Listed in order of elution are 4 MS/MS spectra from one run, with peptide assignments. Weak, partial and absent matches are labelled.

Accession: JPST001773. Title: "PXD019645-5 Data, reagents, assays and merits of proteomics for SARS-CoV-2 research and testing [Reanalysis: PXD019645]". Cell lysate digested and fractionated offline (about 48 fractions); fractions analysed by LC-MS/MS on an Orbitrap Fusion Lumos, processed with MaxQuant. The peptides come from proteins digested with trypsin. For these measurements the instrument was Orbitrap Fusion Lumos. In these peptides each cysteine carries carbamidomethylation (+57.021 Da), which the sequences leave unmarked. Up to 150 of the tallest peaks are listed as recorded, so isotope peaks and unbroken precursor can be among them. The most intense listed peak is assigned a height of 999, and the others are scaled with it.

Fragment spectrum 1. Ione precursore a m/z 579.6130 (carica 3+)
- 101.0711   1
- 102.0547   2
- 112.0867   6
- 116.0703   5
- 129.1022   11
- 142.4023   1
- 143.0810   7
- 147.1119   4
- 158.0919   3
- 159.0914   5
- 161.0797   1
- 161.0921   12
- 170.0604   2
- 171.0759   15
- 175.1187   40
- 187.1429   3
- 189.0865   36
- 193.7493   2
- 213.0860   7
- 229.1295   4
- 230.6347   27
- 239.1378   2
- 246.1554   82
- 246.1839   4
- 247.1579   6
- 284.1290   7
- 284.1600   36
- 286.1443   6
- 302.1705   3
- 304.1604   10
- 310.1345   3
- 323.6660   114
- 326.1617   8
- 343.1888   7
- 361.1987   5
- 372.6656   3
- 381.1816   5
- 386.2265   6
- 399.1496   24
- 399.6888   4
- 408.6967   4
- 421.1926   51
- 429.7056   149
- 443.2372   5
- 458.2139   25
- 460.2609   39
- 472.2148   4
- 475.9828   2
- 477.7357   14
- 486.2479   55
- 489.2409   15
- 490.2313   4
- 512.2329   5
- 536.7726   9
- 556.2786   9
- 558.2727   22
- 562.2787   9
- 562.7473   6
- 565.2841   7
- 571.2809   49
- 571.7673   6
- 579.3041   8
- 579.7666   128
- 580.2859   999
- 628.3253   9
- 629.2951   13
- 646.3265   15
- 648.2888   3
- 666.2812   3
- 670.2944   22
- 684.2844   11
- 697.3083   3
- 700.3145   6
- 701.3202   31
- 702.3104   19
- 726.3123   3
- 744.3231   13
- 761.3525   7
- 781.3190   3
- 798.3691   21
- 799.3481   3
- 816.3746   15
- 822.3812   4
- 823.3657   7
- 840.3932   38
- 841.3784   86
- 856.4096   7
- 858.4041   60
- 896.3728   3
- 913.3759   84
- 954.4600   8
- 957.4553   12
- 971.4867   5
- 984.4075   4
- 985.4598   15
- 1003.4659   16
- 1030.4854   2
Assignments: -
Top candidate: no confident match
Precursor neutral mass: 1735.817 Da

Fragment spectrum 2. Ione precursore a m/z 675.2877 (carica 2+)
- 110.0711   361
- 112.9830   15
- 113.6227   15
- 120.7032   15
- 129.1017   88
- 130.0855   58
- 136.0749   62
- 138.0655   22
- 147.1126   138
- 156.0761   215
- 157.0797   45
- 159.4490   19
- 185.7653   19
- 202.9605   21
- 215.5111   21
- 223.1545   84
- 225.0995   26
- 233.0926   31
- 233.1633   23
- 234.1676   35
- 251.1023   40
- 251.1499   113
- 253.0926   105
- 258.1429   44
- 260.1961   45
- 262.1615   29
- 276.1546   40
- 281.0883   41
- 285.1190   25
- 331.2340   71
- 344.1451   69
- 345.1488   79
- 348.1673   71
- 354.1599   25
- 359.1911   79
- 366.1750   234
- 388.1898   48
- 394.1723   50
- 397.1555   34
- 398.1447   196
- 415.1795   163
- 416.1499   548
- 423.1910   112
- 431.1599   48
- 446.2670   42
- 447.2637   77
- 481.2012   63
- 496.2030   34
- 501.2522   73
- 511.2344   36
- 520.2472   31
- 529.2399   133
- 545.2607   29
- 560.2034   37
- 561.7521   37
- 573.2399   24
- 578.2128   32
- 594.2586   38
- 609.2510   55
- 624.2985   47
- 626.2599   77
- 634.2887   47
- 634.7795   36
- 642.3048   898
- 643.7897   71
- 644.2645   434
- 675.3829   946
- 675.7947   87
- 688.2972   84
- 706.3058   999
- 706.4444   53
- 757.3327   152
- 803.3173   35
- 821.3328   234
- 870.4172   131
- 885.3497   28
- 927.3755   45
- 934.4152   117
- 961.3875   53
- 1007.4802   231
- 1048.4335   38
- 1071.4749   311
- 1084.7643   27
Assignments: -
Top candidate: not identified
Precursor neutral mass: 1348.561 Da

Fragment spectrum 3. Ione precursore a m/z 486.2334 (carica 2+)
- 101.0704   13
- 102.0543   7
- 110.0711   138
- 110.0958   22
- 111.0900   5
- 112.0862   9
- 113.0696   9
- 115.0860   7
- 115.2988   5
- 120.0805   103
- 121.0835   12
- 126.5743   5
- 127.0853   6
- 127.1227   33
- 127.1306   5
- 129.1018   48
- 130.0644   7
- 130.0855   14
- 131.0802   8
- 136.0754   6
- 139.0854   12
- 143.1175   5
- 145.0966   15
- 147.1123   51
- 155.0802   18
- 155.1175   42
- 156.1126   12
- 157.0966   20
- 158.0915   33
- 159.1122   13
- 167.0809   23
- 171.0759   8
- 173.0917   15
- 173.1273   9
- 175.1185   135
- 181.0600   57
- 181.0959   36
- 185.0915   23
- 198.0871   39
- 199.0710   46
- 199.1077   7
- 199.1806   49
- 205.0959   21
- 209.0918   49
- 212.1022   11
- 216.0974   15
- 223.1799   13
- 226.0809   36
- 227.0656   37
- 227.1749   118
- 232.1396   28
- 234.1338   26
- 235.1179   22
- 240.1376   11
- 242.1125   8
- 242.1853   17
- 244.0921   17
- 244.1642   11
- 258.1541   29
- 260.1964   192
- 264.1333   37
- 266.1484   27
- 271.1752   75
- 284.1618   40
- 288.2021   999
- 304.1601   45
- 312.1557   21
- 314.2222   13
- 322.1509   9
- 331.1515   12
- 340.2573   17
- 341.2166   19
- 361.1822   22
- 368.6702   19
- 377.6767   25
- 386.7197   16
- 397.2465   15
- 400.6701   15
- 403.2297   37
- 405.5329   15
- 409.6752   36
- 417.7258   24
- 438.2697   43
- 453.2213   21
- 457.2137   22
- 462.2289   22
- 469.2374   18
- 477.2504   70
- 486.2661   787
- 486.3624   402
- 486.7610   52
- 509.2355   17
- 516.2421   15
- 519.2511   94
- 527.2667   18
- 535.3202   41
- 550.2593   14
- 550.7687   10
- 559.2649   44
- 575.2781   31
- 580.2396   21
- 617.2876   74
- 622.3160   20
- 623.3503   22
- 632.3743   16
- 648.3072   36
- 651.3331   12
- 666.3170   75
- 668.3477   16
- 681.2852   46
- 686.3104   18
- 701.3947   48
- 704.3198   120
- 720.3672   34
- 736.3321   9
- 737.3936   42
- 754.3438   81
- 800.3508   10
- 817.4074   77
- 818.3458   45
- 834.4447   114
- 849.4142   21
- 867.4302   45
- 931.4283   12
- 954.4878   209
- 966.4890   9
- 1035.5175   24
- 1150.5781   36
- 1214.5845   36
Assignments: -
Top candidate: no reliable match
Precursor neutral mass: 970.452 Da

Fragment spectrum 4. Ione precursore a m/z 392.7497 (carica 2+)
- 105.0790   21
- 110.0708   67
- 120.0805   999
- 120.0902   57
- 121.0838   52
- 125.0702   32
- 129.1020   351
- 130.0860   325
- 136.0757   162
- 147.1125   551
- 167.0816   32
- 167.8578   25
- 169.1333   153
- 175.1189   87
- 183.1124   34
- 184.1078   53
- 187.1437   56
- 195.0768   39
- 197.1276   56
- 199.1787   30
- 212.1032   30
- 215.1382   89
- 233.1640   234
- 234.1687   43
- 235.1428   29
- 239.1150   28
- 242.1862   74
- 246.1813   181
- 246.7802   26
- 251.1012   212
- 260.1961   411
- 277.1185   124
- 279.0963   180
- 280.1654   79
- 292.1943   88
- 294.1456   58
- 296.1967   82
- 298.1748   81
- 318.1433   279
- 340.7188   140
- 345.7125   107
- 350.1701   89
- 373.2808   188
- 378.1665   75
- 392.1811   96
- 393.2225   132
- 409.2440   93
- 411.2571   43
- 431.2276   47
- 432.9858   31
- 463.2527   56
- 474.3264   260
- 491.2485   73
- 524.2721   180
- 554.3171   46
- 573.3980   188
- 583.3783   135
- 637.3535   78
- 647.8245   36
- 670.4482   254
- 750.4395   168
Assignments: y1-H2O = 129.1020, y1-NH3 = 130.0860, y1 = 147.1125, a2 = 184.1078, b2-NH3 = 195.0768, b2 = 212.1032, y2-H2O = 242.1862, y2 = 260.1961, int. PVT-H2O = 280.1654, b3-NH3 = 294.1456, int. PVT = 298.1748, y3 = 373.2808, int. PVTL = 411.2571, y4 = 474.3264, y5 = 573.3980, y6 = 670.4482
Top candidate: NPVTLLK (strong)
Modifications: none; Chemical formula: C36H65N9O10; Calculated mass: 783.4854 Da; Bond coverage: 6 of 6; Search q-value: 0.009; Precursor neutral mass: 783.485 Da; Residues whose order the peaks leave open: none